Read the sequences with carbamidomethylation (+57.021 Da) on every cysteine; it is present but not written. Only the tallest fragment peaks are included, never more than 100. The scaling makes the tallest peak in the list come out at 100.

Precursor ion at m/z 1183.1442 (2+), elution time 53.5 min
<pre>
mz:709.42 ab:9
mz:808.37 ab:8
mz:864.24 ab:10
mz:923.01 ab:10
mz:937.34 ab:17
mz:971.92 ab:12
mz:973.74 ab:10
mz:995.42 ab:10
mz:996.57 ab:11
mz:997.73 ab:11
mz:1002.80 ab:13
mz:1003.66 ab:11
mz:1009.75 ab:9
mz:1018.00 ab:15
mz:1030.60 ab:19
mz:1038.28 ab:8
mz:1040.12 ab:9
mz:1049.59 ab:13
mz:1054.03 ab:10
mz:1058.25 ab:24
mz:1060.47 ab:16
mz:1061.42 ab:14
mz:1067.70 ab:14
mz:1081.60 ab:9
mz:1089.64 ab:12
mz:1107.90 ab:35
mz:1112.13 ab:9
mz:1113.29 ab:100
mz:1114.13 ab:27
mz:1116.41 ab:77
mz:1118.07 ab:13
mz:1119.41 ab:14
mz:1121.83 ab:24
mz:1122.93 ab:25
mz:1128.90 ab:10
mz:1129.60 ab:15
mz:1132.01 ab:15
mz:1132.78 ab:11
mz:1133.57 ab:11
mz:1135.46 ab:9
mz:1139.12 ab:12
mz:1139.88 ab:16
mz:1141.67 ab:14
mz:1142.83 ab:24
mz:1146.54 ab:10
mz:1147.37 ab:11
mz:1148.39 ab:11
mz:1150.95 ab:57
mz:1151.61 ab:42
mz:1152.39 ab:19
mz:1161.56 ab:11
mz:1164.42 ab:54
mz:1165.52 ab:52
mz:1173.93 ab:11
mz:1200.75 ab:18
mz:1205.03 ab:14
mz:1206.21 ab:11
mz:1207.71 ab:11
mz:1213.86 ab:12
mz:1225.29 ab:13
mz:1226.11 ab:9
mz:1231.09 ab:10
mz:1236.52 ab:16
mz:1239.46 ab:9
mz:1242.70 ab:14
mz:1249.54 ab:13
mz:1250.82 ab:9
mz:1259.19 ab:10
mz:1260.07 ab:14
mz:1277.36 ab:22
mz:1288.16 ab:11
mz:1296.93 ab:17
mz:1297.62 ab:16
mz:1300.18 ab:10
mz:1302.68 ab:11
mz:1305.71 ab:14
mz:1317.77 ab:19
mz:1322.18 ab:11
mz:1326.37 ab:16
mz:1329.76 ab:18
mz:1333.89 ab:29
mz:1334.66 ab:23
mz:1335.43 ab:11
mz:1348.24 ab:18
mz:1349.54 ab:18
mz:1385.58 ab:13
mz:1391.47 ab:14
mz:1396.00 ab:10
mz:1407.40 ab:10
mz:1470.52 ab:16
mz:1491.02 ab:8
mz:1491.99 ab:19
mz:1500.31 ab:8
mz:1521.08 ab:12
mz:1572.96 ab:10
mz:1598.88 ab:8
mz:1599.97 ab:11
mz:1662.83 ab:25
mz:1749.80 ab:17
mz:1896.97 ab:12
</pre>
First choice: KNLIFSPESISTALAM(ox)LSLGTR (0.90)
Modifications: oxidation on M16; Calculated monoisotopic mass: 2364.2723 Da; Mass error: +0.7 ppm; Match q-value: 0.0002; Measured neutral mass: 2364.274 Da; Order not fixed by the main ion series: K1-I4, P7-S9, S11-T12, A13-L14, M16-R22
Labelled peaks:
864.24  y8
1129.60  b10
1236.52  y12
1317.77  b12
1349.54  y13
1572.96  b15
1662.83  y16
1749.80  y17
1896.97  y18

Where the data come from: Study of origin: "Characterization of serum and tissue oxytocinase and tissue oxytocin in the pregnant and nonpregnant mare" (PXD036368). Material from Equus caballus was analysed. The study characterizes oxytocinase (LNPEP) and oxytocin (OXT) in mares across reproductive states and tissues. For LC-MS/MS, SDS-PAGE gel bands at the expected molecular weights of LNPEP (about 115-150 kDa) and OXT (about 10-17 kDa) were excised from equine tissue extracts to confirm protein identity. Cleaved with trypsin. Spectra from Orbitrap Fusion. Fragment m/z values are accurate only to about 0.5.